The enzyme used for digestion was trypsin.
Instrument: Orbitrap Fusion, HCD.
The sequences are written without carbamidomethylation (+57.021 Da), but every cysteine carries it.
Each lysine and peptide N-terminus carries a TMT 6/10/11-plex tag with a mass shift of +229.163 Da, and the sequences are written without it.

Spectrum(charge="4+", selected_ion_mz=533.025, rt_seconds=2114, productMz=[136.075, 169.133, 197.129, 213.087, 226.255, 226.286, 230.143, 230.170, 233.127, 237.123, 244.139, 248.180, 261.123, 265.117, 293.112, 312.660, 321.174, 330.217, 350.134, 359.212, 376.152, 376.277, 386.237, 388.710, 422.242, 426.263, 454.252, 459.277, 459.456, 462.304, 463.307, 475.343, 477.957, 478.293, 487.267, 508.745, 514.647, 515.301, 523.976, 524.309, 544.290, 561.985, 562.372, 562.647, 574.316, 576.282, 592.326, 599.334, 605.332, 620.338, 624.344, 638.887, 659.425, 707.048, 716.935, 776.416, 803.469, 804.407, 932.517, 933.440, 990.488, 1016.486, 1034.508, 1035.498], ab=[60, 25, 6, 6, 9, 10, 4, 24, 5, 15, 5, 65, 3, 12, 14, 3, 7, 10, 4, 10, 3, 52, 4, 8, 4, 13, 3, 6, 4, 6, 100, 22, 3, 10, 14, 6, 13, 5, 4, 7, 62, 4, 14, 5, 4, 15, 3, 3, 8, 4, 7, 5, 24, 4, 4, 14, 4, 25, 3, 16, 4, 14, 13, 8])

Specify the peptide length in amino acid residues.
15 residues long.

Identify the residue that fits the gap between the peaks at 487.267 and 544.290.
Gap: 57.023 | Match: glycine (G) | Residue mass: 57.021

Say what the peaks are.
  376.28 y1
  463.31 y2
  562.37 y3
  659.43 y4
  330.22 y4++
  803.47 y6
  932.52 y7
  359.21 b1
  487.27 b2
  544.29 b3
  804.41 b5
  933.44 b6
  1034.51 b7
  1016.49 b7-H2O
  459.28 a2
  776.42 a5
  169.13 int. PV-CO
  197.13 int. PV
  233.13 int. PY-CO
  237.12 int. TY-CO
  261.12 int. PY
  265.12 int. TY
  293.11 int. YE
  350.13 int. YEG
  136.08 immonium Y
  230.17 cleaved tag

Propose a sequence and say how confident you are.
EQGPYETYEGSPVSK, 99%

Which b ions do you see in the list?
b1, b2, b3, b5, b6 and b7.

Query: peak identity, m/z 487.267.
The peak at m/z 487.267 is the ion b2, which here means the first 2 residues (EQ), charge 1+.

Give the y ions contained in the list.
y1, y2, y3, y4, y6 and y7.